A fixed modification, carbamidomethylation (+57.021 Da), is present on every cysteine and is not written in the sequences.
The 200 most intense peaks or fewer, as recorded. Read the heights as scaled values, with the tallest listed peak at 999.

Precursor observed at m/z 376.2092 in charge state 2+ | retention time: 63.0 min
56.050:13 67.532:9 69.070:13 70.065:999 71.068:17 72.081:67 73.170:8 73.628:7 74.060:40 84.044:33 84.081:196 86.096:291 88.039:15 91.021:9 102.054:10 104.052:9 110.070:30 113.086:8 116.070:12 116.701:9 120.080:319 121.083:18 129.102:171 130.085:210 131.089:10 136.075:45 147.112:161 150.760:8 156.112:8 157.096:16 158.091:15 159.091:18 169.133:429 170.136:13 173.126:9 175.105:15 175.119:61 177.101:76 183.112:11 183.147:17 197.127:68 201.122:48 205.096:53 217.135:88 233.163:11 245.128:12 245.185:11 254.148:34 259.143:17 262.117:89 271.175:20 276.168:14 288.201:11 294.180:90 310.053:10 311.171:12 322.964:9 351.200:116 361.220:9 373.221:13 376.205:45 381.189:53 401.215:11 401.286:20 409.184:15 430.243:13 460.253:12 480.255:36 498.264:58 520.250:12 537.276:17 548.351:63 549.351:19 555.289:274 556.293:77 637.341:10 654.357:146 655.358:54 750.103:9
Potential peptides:
1) PVGFGFK - 99%
PTMs: none
Elemental formula: C38H54N8O8
Monoisotopic mass: 750.4065 Da
Share of listed intensity explained: 76%
Precursor neutral mass: 750.404 Da
Order not fixed by the main ion series: none
Ions assigned:
y1 147.112
y2 294.180
y3 351.200
y4 498.264
y5 555.289
y6 654.357
b2 197.127
b3 254.148
b4 401.215
y1-H2O 129.102
y1-NH3 130.085
y2-H2O 276.168
y4-H2O 480.255
a2 169.133
a4 373.221
parent 2+ 376.205
internal VG 157.096
internal GF-CO 177.101
internal GF 205.096
internal GFG 262.117
internal GFGF 409.184
imm(P) 70.065
imm(V) 72.081
imm(K-NH3) 84.081
imm(F) 120.080
imm(P) M+1 71.068
imm(F) M+1 121.083
y1-NH3 M+1 131.089
a2 M+1 170.136
y5 M+1 556.293
y6 M+1 655.358

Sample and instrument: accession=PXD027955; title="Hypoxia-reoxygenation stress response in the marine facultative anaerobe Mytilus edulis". Sampled organism(s): Mytilus edulis. Conditions of this sample: material: digestive gland mitochondria; extract: phosphoprotein enrichment; treatment: normoxic control. Protease used: trypsin. For these measurements the instrument was Q Exactive.